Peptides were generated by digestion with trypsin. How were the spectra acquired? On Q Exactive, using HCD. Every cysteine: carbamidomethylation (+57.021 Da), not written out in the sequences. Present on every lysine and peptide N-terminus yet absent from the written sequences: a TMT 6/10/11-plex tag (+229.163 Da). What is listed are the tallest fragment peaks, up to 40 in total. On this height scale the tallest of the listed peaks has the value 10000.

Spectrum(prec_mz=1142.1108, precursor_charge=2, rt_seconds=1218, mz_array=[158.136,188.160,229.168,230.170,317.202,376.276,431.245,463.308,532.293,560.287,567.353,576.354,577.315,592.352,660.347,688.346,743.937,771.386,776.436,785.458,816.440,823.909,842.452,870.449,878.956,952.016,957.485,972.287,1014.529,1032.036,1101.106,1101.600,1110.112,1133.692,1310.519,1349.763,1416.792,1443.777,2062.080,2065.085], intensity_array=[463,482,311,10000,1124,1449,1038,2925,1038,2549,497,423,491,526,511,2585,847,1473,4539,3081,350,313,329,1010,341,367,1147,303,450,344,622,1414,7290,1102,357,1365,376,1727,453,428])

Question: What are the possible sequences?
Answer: SNEQM(ox)VSEKPSESK
Confidence: 0.99

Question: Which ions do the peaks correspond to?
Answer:
376.276 y1
463.308 y2
592.352 y3
776.436 y5
1133.692 y6
1349.763 y8
317.202 b1
431.245 b2
560.287 b3
688.346 b4
771.386 b5-CH4SO
870.449 b6-CH4SO
957.485 b7-CH4SO
1443.777 b9-CH4SO
532.293 a3
660.347 a4
1110.112 precursor-CH4SO++
230.170 whole tag

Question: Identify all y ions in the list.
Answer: y1, y2, y3, y5, y6 and y8.